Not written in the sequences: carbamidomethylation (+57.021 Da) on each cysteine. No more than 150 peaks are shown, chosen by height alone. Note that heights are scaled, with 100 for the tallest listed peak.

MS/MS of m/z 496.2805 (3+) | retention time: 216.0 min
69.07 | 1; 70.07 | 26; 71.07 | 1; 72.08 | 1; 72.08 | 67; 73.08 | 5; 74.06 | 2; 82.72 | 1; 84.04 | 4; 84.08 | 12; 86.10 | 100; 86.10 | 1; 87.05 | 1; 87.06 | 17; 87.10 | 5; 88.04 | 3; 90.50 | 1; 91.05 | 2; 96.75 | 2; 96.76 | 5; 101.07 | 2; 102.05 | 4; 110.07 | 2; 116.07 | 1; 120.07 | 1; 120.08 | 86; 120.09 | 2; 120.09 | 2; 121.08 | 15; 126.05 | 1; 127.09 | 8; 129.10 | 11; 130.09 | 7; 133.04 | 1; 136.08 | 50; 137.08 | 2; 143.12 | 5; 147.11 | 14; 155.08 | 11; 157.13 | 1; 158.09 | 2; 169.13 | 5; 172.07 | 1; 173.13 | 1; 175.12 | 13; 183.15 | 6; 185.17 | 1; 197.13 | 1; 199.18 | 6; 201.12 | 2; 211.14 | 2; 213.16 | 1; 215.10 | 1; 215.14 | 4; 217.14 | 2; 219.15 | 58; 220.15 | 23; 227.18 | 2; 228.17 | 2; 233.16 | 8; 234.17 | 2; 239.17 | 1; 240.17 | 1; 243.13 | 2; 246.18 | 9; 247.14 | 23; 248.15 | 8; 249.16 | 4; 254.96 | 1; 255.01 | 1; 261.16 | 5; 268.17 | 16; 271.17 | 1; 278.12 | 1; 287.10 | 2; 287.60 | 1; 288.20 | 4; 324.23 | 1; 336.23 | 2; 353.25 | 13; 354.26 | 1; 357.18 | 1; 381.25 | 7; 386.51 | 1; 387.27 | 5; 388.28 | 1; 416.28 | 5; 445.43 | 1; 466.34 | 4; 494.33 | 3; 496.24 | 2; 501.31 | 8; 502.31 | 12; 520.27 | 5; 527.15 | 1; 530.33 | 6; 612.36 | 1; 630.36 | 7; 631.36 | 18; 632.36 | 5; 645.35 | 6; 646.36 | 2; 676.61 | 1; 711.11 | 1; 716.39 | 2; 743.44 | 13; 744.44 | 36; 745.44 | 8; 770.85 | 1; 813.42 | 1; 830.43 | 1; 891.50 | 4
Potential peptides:
1) GPLIIYNADNGIVK	99%
Mods: none | Elemental formula: C68H111N17O20 | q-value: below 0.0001 | Precursor neutral mass: 1485.820 Da | Order taken from the database: G1-P2, G11-I12
Labelled peaks: [(147.11, "y1"), (74.06, "y1 2+"), (246.18, "y2"), (416.28, "y4"), (530.33, "y5"), (645.35, "y6"), (716.39, "y7"), (830.43, "y8"), (155.08, "b2"), (268.17, "b3"), (381.25, "b4"), (494.33, "b5"), (129.10, "y1-H2O"), (130.09, "y1-NH3"), (228.17, "y2-H2O"), (813.42, "y8-NH3"), (127.09, "a2"), (240.17, "a3"), (353.25, "a4"), (466.34, "a5"), (172.07, "internal NG"), (183.15, "internal PL-CO"), (185.17, "internal IV-CO"), (199.18, "internal LI-CO"), (211.14, "internal PL"), (213.16, "internal IV"), (227.18, "internal LI"), (287.10, "internal DNG"), (324.23, "internal PLI"), (70.07, "imm(P)"), (72.08, "imm(V)"), (84.08, "imm(K-NH3)"), (86.10, "imm(L/I)"), (87.06, "imm(N)"), (88.04, "imm(D)"), (136.08, "imm(Y)"), (71.07, "imm(P) M+1"), (73.08, "imm(V) M+1"), (137.08, "imm(Y) M+1"), (354.26, "a4 M+1"), (646.36, "y6 M+1")]
Looks chimeric with: VFLENVIR (2+), giving y1 175.12, b2 247.14, y2 288.20, y3 387.27, y4 501.31, y5 630.36, y6 743.44

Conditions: This one is from Trichoplax sp. H2. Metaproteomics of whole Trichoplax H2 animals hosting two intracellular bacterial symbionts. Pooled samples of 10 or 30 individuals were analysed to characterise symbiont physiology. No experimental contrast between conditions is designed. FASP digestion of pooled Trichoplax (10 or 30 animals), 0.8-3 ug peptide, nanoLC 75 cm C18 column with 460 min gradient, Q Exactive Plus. Digestion was done with trypsin. Peptide fragmentation: HCD.